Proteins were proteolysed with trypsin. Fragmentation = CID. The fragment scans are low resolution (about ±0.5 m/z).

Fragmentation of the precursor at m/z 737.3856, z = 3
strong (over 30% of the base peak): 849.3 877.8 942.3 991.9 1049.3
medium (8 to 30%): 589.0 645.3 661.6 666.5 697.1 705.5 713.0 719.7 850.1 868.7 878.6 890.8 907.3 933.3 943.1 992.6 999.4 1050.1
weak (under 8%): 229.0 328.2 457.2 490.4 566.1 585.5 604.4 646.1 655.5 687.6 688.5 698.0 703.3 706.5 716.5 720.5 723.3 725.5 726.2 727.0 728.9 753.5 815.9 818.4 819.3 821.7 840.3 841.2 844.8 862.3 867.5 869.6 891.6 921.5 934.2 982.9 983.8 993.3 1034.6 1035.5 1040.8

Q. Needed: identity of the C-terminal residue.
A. R (arginine).

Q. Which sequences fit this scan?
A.
  IDVEGPFYIKDDITNTITR: very strong, 99%

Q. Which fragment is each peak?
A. 490.4 y4, 604.4 y5 +N, 705.5 y6 +T, 818.4 y7 +I, 589.0 y10^2 +KDD, 645.3 y11^2 +I, 849.3 y14^2 +PFY, 877.8 y15^2 +G, 942.3 y16^2 +E, 991.9 y17^2 +V, 661.6 y17^3, 1049.3 y18^2 +D, 328.2 b3 +IDV, 457.2 b4 +E, 921.5 b8, 1034.6 b9 +I, 697.1 b12^2 +KDD, 753.5 b13^2 +I, 868.7 y15-H2O^2, 933.3 y8 or y16-H2O^2, 706.5 y6 M+1

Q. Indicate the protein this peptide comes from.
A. Aerobactin biosynthesis IucA/IucC family protein (NWMN_2082, A0A0H3K9S8), residues 110 to 128.

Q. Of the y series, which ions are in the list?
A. y4, y5, y6, y7, y10, y11, y14, y15, y16, y17 and y18.